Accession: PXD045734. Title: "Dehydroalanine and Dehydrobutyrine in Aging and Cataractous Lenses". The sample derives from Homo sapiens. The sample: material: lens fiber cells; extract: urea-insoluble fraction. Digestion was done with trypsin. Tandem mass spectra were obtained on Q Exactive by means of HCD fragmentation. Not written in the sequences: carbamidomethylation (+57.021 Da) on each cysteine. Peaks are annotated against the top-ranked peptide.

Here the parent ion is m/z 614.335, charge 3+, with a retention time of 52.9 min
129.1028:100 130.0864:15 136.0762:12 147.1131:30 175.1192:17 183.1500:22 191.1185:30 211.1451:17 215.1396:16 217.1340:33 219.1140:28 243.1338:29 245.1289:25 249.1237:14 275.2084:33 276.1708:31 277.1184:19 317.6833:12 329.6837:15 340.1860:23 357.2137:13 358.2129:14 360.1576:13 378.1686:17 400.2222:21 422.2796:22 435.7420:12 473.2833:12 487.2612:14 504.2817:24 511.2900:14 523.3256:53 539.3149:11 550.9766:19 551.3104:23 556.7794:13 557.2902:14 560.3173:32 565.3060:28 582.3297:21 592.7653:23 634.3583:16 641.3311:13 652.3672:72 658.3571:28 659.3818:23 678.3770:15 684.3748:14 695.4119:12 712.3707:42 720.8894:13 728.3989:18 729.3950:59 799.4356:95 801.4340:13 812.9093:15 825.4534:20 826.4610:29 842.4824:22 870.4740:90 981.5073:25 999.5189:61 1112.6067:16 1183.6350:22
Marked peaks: {"y1-H2O": 129.10, "y1-NH3": 130.09, "y1": 147.11, "int(PL-CO)": 183.15, "int(AF-CO)": 191.12, "int(PL)": 211.15, "int(LE-CO)": 215.14, "int(AF)": 219.11, "int(LE)": 243.13, "int(TF)": 249.12, "y2": 275.21, "int(FK)": 276.17, "int(FE)": 277.12, "y5-H2O++": 317.68, "b5++": 329.68, "int(PLE)": 340.19, "int(FET-H2O)": 360.16, "int(FET)": 378.17, "y6++": 400.22, "y3": 422.28, "y7++": 435.74, "y4": 523.33, "y14+++": 550.98, "y14+++ iso1": 551.31, "y5-H2O": 634.36, "b5-NH3": 641.33, "y5": 652.37, "b5": 658.36, "b6-NH3": 712.37, "y12++": 720.89, "b6": 729.40, "y6": 799.44, "b7-NH3": 825.45, "b7": 842.48, "y7": 870.47, "y8-H2O": 981.51, "y8": 999.52, "y9": 1112.61, "y10": 1183.64}
Candidate: (carb)-FPLEKALEAFETFKK
Assignment confidence: 55%
Close rivals: FPLEK(carb)ALEAFETFKK (confidence 25%)